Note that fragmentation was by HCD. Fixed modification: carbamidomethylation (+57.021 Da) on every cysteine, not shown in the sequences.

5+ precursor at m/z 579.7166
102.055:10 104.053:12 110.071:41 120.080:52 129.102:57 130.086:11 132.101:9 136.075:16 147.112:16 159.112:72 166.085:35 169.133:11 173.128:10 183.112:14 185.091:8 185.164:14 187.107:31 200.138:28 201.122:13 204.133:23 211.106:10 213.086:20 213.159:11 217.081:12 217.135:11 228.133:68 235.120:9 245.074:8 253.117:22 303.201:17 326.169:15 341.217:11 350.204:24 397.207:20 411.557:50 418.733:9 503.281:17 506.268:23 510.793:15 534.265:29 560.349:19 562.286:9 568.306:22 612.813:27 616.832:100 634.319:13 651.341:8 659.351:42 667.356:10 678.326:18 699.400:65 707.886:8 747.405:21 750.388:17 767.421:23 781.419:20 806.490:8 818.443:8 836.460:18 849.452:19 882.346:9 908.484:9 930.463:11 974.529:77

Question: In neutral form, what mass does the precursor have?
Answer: 2893.547 Da, found by subtracting 1.00728 from the m/z and multiplying the difference by 5.

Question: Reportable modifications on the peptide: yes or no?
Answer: Yes. Reportable: deamidation on N11.

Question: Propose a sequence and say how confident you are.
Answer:
1) INLSELKPHIN(+0.98)GPFTPDLAHPVAEVGK (98%)

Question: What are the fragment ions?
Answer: imm. E = 102.055, imm. H = 110.071, imm. F = 120.080, y1-18 = 129.102, y1-17 = 130.086, y1 = 147.112, internal LS-28 = 173.128, internal LS-18 = 183.112, internal PD-28 = 185.091, y2-17 = 187.107, a2 = 200.138, internal LS = 201.122, y2 = 204.133, b2-17 = 211.106, internal PD = 213.086, internal SE = 217.081, b2 = 228.133, y3 = 303.201, internal PDL = 326.169, b3 = 341.217, y7^2 = 350.204, internal PDLA = 397.207, y12^3 = 411.557, y8^2 = 418.733, y5 = 503.281, y10^2 = 510.793, internal PDLAH = 534.265, y11^2 = 568.306, y12^2 = 616.832, y13^2 = 667.356, y7 = 699.400, b13^2 = 707.886, b14^2 = 781.419, y8-18 = 818.443, y8 = 836.460

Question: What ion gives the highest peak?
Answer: m/z: 616.832 | Ion: y12^2 | Description: the last 12 residues (PDLAHPVAEVGK), charge 2+

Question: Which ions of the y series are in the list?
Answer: y1, y2, y3, y5, y7, y8, y10, y11, y12 and y13.